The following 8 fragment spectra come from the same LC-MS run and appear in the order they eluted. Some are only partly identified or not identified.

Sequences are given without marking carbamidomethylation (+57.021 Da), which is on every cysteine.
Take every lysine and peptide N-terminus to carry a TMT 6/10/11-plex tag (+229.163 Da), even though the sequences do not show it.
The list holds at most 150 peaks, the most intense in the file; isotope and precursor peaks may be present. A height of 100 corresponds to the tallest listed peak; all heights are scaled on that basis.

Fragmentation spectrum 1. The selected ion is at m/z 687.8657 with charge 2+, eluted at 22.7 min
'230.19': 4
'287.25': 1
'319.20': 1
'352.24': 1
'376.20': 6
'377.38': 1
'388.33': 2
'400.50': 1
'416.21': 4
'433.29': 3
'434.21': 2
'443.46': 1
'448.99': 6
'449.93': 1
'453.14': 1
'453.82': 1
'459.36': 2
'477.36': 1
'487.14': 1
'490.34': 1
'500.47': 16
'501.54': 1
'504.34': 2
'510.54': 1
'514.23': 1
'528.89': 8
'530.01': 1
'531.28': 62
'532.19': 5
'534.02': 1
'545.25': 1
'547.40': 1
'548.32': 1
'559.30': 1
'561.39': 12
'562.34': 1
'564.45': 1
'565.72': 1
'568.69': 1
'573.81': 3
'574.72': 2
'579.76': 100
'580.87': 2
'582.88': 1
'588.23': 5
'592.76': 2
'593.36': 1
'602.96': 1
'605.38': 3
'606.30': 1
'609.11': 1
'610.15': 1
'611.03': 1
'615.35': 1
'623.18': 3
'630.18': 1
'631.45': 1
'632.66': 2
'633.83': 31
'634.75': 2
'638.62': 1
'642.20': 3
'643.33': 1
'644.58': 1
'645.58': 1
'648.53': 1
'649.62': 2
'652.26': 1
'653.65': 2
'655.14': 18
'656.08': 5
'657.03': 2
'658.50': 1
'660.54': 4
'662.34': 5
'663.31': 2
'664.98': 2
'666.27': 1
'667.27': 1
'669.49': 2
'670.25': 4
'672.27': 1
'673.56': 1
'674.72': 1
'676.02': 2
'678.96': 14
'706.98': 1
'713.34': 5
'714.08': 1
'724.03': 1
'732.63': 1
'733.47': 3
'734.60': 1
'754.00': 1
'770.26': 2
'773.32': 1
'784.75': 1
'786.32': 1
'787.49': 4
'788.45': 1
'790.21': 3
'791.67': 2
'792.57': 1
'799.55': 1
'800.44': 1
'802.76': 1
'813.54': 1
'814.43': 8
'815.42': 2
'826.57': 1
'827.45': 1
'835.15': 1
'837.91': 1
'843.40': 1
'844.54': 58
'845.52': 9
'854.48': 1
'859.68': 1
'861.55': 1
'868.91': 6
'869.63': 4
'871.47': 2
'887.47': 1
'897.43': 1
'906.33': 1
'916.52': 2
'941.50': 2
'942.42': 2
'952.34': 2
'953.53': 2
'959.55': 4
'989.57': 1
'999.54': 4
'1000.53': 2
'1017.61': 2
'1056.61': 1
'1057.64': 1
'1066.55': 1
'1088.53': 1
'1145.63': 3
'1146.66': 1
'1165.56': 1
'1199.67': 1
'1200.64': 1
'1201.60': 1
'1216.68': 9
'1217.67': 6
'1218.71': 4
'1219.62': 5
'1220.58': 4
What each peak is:
y1+: 376.20
y3+: 561.39
y5+: 787.49
y6+: 844.54
y7+: 959.55
b2+: 416.21
b3+: 531.28
b4+: 588.23
b6+: 814.43
b7+: 871.47
b8+: 999.54
a2+: 388.33
precursor-H2O++: 678.96
y1+ iso1: 377.38
b3+ iso1: 532.19
y3+ iso1: 562.34
y5+ iso1: 788.45
b6+ iso1: 815.42
y6+ iso1: 845.52
b8+ iso1: 1000.53
Best match: GEDGPEGQK - probable
Mods: only the fixed ones | Elemental formula: C52[13C]8H97N13[15N]2O21 | Theoretical neutral mass: 1373.7193 Da | Precursor mass error: -1.7 ppm | Matched intensity: 35% | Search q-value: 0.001 | Taxon: Mus musculus

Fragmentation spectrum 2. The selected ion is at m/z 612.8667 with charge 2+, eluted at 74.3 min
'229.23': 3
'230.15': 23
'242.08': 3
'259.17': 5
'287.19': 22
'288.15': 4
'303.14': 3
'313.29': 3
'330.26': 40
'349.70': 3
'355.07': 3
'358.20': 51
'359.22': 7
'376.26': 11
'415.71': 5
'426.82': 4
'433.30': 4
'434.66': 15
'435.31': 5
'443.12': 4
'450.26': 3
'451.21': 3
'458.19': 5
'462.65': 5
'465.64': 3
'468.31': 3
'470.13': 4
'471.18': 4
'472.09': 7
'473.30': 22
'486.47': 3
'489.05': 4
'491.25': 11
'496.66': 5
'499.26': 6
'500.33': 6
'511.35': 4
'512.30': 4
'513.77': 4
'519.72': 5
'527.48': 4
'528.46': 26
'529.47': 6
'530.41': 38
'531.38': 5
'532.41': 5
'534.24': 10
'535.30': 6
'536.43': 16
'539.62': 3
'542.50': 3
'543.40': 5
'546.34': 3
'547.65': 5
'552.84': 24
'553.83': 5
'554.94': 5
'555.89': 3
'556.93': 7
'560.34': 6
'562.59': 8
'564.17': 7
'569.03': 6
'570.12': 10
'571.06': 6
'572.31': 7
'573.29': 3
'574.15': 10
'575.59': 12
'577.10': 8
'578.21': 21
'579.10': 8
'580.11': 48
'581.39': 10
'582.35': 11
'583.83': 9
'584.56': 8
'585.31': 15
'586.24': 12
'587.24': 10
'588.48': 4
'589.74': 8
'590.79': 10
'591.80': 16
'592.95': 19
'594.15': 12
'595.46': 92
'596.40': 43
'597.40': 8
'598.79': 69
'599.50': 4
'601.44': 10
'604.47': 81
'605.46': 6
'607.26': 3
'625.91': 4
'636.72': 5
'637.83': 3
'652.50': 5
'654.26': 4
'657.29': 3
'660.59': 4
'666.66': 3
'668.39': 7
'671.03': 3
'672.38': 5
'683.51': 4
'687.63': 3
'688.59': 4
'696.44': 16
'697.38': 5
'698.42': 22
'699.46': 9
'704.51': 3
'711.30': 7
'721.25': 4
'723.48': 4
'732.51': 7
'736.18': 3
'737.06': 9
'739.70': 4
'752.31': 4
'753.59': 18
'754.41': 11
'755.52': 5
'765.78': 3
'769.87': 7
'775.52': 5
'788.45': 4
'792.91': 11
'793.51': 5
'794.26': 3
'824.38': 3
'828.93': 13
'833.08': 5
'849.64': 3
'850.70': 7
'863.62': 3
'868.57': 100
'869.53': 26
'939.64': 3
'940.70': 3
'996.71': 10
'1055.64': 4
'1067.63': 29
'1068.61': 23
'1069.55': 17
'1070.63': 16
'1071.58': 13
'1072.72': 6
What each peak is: none
Best match: no reliable match

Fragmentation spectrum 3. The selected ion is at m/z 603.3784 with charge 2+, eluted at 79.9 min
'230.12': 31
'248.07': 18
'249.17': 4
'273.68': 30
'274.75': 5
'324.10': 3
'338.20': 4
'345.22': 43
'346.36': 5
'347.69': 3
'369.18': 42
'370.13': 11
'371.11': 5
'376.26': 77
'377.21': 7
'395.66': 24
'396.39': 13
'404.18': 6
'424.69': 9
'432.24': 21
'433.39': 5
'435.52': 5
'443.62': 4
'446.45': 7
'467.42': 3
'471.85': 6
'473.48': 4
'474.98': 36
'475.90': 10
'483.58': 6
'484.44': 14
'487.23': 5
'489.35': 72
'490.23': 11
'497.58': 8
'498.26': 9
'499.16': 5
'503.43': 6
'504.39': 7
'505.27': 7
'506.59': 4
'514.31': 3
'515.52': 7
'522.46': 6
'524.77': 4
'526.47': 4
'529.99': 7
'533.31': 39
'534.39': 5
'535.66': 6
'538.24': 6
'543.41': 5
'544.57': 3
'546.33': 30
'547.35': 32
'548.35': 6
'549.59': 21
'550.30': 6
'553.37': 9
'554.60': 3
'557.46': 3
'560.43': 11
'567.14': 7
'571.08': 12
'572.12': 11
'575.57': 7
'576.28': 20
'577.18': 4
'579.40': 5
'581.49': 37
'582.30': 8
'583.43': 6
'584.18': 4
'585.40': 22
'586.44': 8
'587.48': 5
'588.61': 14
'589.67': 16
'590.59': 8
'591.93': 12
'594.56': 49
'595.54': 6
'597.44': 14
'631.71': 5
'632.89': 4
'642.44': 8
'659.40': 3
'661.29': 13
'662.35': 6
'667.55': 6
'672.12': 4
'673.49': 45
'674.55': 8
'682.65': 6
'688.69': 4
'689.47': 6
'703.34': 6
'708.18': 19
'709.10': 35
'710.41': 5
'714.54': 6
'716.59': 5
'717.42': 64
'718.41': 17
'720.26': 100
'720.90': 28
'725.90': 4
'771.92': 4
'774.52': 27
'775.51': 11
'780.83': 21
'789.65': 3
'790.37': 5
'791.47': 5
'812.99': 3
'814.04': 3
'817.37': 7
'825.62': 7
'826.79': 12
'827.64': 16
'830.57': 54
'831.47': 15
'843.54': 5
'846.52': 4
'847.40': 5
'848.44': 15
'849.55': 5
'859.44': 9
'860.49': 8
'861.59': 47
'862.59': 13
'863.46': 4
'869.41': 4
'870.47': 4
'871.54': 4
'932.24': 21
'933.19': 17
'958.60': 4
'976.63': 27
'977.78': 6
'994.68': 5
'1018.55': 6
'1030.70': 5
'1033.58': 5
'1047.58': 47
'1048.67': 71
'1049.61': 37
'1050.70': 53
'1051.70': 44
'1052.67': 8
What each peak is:
y1+: 376.26
y2+: 489.35
y4+: 673.49
y5+: 774.52
y6+: 861.59
b1+: 345.22
b2+: 432.24
b3+: 533.31
b5+: 717.42
b6+: 830.57
y3-NH3+: 585.40
y6-H2O+: 843.54
precursor-H2O++: 594.56
y1+ iso1: 377.21
b2+ iso1: 433.39
y2+ iso1: 490.23
b3+ iso1: 534.39
y3-NH3+ iso1: 586.44
y4+ iso1: 674.55
b5+ iso1: 718.41
y5+ iso1: 775.51
b6+ iso1: 831.47
y6+ iso1: 862.59
Best match: DSTAIIK - possible

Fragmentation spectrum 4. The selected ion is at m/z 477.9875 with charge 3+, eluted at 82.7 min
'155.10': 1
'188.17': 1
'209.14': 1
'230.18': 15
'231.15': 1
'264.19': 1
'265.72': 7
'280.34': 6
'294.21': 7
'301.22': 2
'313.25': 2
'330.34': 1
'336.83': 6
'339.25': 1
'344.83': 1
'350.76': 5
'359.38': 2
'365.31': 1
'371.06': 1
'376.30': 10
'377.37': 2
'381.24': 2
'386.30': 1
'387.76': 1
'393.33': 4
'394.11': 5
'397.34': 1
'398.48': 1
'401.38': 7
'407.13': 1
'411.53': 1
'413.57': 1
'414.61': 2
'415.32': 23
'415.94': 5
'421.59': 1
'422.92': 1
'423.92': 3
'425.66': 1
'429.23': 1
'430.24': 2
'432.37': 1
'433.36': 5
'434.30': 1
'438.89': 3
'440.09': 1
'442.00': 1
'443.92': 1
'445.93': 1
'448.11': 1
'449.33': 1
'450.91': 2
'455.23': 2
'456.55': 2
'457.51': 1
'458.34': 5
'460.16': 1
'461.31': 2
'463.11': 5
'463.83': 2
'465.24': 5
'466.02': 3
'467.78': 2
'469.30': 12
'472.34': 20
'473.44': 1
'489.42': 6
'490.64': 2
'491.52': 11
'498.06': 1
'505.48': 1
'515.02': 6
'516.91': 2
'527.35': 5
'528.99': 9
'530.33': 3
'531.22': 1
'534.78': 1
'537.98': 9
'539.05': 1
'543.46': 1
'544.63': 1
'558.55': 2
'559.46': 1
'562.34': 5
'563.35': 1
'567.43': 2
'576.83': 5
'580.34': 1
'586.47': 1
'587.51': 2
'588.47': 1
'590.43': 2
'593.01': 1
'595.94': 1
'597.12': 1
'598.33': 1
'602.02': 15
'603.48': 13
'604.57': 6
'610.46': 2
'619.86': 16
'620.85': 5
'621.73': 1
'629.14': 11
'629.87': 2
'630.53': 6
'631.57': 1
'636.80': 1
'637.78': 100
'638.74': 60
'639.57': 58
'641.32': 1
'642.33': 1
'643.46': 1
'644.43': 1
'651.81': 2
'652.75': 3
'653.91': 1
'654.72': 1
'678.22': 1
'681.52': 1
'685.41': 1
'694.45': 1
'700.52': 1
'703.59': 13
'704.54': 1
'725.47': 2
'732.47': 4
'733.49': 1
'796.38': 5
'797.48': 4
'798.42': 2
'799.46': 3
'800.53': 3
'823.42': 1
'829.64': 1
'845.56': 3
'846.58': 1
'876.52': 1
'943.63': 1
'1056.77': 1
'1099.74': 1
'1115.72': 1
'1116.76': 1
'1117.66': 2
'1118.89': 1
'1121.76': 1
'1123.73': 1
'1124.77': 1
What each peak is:
y1+: 376.30
y6++: 558.55
b3+: 489.42
b6++: 528.99
a3+: 461.31
y1+ iso1: 377.37
Best match: SATLPKK - possible; or LKVAEGK - unlikely

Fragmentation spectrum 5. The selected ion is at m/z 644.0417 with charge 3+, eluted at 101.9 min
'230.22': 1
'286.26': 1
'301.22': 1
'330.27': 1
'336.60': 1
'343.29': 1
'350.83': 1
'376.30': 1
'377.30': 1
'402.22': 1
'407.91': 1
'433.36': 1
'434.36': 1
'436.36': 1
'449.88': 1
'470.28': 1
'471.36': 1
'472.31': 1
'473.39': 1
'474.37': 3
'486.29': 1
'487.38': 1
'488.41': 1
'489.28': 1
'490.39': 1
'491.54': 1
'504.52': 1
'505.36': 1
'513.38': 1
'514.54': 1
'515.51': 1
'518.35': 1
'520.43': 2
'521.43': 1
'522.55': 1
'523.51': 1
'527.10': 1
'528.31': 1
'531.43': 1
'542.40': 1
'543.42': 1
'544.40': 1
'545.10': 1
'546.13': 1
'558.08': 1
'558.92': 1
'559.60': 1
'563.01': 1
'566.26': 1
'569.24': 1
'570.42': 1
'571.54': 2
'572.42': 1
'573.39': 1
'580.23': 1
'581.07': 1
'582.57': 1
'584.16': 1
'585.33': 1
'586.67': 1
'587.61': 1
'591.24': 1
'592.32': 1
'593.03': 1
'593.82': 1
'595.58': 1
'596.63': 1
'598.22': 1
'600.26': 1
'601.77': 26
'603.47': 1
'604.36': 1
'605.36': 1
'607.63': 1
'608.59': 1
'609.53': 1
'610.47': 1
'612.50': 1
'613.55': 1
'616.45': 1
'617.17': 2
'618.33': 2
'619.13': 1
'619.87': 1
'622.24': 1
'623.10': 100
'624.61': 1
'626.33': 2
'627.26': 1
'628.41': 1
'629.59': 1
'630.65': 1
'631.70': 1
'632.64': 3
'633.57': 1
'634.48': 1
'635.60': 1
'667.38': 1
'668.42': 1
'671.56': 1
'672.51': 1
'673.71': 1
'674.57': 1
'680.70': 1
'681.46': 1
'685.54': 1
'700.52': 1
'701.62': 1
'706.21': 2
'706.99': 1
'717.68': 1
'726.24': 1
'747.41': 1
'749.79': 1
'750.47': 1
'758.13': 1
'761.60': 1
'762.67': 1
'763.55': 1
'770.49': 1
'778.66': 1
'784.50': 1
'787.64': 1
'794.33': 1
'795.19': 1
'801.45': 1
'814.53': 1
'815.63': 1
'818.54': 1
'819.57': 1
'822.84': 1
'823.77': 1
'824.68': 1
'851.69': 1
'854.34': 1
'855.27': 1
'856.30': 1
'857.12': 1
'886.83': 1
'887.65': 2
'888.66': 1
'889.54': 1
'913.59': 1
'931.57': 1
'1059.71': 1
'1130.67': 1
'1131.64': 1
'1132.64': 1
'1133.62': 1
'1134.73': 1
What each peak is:
y3+: 520.43
b7++: 632.64
b7-H2O++: 623.10
y3+ iso1: 521.43
Best match: LKPTM[Oxidation]AFM[Oxidation]SGK - unlikely

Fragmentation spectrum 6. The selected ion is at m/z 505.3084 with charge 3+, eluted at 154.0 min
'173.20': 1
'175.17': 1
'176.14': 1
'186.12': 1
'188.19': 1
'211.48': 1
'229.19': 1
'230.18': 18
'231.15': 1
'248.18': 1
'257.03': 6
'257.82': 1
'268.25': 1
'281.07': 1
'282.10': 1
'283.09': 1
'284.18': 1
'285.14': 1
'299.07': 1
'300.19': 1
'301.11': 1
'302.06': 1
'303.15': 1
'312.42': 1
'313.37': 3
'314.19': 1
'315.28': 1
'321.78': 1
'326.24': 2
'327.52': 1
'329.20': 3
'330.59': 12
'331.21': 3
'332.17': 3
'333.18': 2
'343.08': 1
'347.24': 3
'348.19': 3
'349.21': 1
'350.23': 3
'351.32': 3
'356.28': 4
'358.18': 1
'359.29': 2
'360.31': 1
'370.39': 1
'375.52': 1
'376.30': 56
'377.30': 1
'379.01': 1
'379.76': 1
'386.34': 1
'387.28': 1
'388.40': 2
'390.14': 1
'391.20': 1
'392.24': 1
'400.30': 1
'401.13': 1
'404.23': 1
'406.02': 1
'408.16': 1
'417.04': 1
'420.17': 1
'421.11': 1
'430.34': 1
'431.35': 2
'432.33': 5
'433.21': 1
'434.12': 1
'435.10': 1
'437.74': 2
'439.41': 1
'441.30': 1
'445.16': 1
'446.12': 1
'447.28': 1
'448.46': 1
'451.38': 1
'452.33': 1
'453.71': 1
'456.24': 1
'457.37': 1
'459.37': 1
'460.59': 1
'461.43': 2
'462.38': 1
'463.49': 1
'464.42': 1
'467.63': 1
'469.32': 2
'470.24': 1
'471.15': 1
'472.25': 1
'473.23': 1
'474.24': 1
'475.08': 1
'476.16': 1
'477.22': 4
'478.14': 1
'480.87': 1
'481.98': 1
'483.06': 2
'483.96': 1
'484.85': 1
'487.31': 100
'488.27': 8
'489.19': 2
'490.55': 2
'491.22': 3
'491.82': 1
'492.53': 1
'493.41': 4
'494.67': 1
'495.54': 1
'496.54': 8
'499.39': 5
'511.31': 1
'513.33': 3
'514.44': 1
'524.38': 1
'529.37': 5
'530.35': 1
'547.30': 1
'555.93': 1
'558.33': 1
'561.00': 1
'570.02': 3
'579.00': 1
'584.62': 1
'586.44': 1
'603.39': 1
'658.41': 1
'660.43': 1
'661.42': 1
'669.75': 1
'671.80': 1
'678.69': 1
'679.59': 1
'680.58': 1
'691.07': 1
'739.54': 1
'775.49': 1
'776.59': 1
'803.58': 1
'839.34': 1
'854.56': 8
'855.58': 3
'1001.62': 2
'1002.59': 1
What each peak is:
y1+: 376.30
y2+: 513.33
y3++: 330.59
y6++: 493.41
b3+: 529.37
b6+: 854.56
b7+: 1001.62
b8++: 570.02
y2-NH3+: 496.54
precursor-H2O+++: 499.39
y1+ iso1: 377.30
y2+ iso1: 514.44
b3+ iso1: 530.35
b6+ iso1: 855.58
b7+ iso1: 1002.59
Best match: ISVPIDFHK - likely

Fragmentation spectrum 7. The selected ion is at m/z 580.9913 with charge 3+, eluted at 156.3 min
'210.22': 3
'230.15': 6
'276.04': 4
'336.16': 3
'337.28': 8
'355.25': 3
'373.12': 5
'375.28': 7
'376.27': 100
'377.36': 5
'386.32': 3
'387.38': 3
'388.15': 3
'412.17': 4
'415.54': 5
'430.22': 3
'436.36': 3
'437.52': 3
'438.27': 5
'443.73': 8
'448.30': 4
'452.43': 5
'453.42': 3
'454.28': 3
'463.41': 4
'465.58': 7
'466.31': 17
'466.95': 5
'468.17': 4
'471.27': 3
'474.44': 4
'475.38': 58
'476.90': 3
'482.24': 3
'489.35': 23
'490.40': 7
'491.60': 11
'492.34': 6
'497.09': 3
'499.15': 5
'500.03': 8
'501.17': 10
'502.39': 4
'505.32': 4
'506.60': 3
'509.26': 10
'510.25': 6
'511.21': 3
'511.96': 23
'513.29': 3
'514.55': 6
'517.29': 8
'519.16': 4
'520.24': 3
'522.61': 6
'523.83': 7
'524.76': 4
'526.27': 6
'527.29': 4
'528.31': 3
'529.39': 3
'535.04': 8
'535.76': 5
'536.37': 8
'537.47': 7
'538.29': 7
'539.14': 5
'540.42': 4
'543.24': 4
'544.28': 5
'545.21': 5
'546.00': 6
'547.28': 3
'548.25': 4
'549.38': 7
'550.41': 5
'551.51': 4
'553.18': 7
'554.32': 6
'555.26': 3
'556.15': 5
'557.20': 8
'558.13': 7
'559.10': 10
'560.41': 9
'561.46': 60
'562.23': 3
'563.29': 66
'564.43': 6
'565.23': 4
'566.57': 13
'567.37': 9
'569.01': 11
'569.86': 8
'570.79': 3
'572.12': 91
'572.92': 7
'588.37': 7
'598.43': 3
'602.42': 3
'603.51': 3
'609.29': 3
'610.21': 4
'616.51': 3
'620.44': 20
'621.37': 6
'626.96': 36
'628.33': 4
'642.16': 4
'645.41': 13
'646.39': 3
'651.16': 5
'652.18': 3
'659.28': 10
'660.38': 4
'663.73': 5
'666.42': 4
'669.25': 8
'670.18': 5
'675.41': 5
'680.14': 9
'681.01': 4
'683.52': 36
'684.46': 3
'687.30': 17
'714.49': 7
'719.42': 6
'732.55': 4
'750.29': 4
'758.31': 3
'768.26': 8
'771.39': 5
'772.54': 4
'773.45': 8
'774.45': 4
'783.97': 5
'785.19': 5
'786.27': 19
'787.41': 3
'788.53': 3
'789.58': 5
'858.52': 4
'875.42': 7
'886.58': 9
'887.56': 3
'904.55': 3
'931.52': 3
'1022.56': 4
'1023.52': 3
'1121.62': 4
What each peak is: none
Best match: unidentified

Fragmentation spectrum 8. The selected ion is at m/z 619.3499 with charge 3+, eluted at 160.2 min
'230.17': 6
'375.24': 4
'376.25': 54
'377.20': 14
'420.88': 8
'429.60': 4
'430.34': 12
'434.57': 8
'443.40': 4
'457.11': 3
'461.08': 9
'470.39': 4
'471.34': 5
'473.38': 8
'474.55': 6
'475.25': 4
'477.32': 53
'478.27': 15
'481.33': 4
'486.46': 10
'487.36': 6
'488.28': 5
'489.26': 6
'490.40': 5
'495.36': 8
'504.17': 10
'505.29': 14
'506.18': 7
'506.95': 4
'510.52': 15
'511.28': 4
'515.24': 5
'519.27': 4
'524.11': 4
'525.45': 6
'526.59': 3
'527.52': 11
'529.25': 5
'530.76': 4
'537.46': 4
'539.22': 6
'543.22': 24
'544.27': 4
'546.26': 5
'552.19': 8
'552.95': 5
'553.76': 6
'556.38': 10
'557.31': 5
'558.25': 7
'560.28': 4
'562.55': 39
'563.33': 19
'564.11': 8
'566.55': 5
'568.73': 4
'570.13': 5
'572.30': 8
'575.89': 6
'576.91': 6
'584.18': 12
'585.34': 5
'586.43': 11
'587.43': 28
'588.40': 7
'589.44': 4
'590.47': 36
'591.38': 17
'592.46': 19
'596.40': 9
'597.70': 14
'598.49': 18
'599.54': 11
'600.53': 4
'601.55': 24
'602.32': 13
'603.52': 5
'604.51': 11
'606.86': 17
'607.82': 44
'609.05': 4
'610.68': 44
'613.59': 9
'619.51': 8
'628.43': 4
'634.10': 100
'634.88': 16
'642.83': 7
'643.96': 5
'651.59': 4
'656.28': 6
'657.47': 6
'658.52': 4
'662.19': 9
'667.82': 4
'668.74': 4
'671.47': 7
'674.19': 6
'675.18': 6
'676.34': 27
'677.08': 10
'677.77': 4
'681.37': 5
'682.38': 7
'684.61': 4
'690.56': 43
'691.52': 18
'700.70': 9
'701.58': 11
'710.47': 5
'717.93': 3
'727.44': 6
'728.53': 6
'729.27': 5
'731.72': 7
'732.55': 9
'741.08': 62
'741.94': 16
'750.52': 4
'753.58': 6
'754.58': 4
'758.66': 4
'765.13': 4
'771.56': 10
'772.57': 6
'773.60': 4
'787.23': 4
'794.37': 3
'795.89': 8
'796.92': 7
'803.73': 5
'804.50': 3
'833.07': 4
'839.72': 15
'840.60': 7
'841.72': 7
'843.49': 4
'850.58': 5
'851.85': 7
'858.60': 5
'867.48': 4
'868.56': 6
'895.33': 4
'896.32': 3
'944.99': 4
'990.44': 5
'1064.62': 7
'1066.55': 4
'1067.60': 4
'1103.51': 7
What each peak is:
y1+: 376.25
y2+: 477.32
y3+: 590.47
y5+: 867.48
b3+: 473.38
b4+: 586.43
b5+: 657.47
b6+: 771.56
b9+: 1103.51
b9++: 552.19
b10++: 634.10
b11++: 690.56
b12++: 741.08
b7-H2O++: 420.88
b8-H2O++: 486.46
y7++ or b9-H2O++: 543.22
precursor-H2O+++: 613.59
y1+ iso1: 377.20
y2+ iso1: 478.27
y3+ iso1: 591.38
b6+ iso1: 772.57
Best match: TAAIANSMNYLTK - confident
Mods: only the fixed ones | Elemental formula: C76[13C]8H140N18[15N]2O24S | Theoretical neutral mass: 1855.0279 Da | Precursor mass error: -0.0 ppm | Matched intensity: 33% | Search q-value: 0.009 | Taxon: Mus musculus

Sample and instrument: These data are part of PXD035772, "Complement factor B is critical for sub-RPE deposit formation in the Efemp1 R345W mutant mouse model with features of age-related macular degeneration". Source species: Mus musculus. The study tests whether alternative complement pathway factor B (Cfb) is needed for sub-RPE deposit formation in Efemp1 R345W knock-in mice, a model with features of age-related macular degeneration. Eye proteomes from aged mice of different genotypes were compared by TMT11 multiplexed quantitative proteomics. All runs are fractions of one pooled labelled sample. Proteins were cut into peptides with trypsin. The fragmentation method was CID, and the measurements were made on Orbitrap Fusion Lumos. Low-resolution MS/MS; allow 0.5 m/z on fragment masses.